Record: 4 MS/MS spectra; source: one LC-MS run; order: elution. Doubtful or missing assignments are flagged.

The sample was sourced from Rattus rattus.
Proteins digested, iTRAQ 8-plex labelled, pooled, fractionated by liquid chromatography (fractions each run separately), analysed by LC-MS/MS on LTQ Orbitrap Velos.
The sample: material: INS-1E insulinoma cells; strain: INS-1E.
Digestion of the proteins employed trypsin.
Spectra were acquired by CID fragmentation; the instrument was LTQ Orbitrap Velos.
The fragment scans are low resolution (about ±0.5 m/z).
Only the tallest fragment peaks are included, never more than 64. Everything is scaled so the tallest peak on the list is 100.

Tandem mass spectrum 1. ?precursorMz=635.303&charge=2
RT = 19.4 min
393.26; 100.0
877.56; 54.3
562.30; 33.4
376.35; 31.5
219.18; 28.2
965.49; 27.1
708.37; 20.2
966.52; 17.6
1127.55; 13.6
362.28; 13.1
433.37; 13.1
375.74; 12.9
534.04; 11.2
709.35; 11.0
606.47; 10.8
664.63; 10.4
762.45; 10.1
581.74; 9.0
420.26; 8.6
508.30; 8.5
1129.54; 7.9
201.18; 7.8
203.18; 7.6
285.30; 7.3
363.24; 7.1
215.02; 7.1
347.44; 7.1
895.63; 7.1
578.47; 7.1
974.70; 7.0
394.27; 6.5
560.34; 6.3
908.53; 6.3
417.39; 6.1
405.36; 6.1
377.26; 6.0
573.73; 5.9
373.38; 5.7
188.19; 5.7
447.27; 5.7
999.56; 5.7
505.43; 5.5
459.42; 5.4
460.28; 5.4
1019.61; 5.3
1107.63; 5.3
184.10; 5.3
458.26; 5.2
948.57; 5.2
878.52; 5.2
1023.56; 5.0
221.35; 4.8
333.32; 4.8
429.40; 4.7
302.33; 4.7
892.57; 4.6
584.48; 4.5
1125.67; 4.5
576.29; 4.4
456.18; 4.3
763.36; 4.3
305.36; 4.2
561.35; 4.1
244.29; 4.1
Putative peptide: [iTRAQ8plex]-GAEAEDW[Dioxidation]R (90%)
Calculated monoisotopic mass: 1268.5940 Da; Order not shown by the fragments: A4-E5, W7-R8
Fragment ions:
393.26,y2
877.56,b6
562.30,b3
708.37,y5
362.28,b1
433.37,b2
709.35,y5 isotope
762.45,b5
508.30,y3
394.27,y2 isotope
908.53,y7
405.36,a2
878.52,b6 isotope
763.36,b5 isotope

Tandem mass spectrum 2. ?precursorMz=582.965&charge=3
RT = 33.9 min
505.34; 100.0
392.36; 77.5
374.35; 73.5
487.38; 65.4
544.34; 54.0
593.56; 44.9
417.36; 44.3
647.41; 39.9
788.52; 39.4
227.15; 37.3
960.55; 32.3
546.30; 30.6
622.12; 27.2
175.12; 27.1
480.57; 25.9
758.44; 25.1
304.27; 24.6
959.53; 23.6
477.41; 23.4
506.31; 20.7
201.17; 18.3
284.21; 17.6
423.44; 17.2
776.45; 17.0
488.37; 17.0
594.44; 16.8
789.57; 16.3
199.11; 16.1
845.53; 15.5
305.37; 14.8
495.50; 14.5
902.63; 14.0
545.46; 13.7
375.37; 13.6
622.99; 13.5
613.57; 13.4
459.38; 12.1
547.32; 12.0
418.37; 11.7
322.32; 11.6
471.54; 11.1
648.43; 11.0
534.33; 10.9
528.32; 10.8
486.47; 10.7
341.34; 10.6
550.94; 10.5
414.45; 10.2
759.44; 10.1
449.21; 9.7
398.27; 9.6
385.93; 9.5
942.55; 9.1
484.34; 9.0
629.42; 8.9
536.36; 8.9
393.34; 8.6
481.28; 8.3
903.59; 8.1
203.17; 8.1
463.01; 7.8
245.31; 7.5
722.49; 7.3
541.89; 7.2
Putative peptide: [iTRAQ8plex]-SLGPENS[Dehydrated]ETELER (75%); alternatively [iTRAQ8plex]-SLGPENSE[Dehydrated]TELER (15%)
Fragment ions for the leading candidate:
505.34,b2
392.36,b1
487.38,b2-H2O
544.34,b3-H2O or y9++
593.56,y10++
417.36,y3
647.41,y5
788.52,b5
546.30,y4
622.12,y11++
175.12,y1
480.57,y8++
304.27,y2
959.53,y8
477.41,a2 or b7-H2O++
506.31,b2 isotope
423.44,y7++
776.45,y6
488.37,b2-H2O isotope
789.57,b5 isotope
845.53,y7
902.63,b6
547.32,y4 isotope
418.37,y3 isotope
648.43,y5 isotope
534.33,a3
528.32,y4-H2O
486.47,b7++
550.94,b8++
629.42,y5-H2O
393.34,b1 isotope
903.59,b6 isotope
722.49,b11++
541.89,b8-H2O++

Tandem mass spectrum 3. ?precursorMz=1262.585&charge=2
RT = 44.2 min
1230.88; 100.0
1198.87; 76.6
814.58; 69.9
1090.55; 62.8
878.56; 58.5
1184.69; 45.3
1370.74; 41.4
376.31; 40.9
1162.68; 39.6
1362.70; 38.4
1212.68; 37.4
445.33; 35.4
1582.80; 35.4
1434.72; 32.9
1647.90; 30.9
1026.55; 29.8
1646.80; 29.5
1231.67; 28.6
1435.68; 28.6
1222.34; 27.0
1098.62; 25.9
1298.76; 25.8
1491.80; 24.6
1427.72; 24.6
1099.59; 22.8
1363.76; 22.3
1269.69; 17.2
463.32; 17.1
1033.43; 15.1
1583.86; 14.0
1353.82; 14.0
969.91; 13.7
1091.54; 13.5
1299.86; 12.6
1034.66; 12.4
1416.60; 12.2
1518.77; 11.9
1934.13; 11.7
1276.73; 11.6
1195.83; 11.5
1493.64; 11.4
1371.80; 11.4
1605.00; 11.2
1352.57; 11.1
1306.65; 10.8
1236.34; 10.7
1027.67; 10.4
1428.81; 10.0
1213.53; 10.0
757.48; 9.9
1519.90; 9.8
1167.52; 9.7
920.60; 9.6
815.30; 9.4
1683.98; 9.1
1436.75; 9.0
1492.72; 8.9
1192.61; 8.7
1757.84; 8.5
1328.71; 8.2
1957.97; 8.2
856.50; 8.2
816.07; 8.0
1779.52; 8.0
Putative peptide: [iTRAQ8plex]-ASMM[Dioxidation]YLENGTPDTAAM[Oxidation]ALER (25%); alternatively [iTRAQ8plex]-ASM[Dioxidation]MYLENGTPDTAAM[Oxidation]ALER (15%)
Fragment ions for the leading candidate:
1090.55,y10
878.56,y8
376.31,b1
1162.68,b7
1362.70,y13
445.33,b2-H2O
1434.72,b10
1647.90,b12 isotope
1646.80,b12
1435.68,b10 isotope
1491.80,y14
1363.76,y13 isotope
463.32,b2
1033.43,b6
1091.54,y10 isotope
1276.73,b8
757.48,b4
920.60,b5
1492.72,y14 isotope

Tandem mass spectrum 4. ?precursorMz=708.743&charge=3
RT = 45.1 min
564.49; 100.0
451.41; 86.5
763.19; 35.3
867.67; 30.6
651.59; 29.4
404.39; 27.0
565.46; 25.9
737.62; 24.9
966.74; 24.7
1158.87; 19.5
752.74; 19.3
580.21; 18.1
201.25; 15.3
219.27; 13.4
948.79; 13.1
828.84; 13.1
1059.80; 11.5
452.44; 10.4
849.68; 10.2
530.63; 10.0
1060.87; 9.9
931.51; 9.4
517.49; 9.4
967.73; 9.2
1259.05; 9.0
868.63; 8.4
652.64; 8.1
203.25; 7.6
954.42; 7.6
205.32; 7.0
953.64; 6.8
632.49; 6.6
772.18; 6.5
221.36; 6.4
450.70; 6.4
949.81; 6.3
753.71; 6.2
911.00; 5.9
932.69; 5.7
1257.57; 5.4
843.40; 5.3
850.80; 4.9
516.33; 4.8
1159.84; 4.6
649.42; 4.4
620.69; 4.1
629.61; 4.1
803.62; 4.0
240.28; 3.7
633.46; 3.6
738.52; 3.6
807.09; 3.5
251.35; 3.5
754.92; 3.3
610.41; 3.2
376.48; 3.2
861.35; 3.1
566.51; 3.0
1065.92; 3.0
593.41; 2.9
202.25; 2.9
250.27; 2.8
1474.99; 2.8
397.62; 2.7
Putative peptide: [iTRAQ8plex]-VLN[Deamidated]GNQQVVDTSLK[iTRAQ8plex] (95%)
Calculated monoisotopic mass: 2123.2048 Da; Order not shown by the fragments: G4-N5
Fragment ions:
564.49,y2
451.41,y1
867.67,y5
651.59,y3
404.39,b1
565.46,y2 isotope
737.62,b11++
966.74,y6
1158.87,b8
752.74,y4
580.21,b8++
948.79,y6-H2O
828.84,b13-H2O++
1059.80,b7
452.44,y1 isotope
849.68,y5-H2O
530.63,b7++
931.51,b6
517.49,b2
967.73,y6 isotope
868.63,y5 isotope
652.64,y3 isotope
632.49,b3
772.18,b12-H2O++
949.81,y6-H2O isotope
753.71,y4 isotope
932.69,b6 isotope
850.80,y5-H2O isotope
1159.84,b8 isotope
620.69,b9-H2O++
629.61,b9++
803.62,b5
633.46,b3 isotope
376.48,a1
861.35,y13++
1065.92,y7
1474.99,y11-H2O